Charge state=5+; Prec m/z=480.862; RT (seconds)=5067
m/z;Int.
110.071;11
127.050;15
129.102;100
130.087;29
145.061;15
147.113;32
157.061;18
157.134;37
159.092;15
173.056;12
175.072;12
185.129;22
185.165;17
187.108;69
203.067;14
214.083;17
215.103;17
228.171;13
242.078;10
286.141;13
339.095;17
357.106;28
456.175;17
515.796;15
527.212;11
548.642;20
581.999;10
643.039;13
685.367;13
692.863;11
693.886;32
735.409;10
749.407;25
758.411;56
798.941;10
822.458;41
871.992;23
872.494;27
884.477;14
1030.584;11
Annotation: nothing assigned
Interpretation: not identified

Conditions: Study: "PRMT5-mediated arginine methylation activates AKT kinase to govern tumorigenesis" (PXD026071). Sample from Homo sapiens. Sample conditions: strain: HEK293T; material: cells; genotype: HA-AKT1 overexpression; time: 48 h post transfection; extract: HA immunoprecipitation, AKT1 gel band. Digestion of the proteins employed trypsin. The mass spectrometer used was Orbitrap Fusion Lumos, with HCD as the fragmentation method.